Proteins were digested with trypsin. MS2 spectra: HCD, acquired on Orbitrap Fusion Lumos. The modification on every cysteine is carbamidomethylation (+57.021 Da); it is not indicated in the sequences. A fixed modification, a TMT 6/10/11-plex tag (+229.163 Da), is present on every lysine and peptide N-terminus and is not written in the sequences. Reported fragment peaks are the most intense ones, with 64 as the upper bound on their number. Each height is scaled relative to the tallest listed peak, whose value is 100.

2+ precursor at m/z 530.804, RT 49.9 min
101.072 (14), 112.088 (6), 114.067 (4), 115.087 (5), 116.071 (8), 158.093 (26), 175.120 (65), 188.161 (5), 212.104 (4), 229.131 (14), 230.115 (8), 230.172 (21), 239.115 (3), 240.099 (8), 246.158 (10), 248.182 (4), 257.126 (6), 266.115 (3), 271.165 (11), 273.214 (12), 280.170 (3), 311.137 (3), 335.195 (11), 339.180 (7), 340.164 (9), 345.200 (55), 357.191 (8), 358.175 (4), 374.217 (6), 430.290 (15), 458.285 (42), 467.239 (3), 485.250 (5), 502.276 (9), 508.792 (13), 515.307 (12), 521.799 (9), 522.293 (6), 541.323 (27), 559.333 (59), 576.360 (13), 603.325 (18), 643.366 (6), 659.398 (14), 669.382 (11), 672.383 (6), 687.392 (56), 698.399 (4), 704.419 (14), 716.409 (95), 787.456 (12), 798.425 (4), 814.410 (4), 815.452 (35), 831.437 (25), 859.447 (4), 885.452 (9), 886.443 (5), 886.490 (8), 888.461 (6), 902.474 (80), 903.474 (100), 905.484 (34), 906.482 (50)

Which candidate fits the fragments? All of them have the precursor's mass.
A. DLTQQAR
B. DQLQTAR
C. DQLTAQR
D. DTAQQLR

Final answer: A, DLTQQAR. Matched b and y ions per candidate: 12 for A, 6 for B, 6 for C and 4 for D.

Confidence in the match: 0.99
Ions assigned:
175.120  y1
246.158  y2
374.217  y3
502.276  y4
603.325  y5
716.409  y6
345.200  b1
458.285  b2
559.333  b3
687.392  b4
815.452  b5
886.490  b6
158.093  y1-NH3
229.131  y2-NH3
357.191  y3-NH3
485.250  y4-NH3
698.399  y6-H2O
541.323  b3-H2O
669.382  b4-H2O
798.425  b5-NH3
430.290  a2
659.398  a4
787.456  a5
521.799  p-H2O++
522.293  p-NH3++
212.104  int. TQ-H2O
230.115  int. TQ
257.126  int. QQ
340.164  int. TQQ-H2O
358.175  int. TQQ
101.072  imm Q
112.088  imm R-NH3
230.172  cleaved tag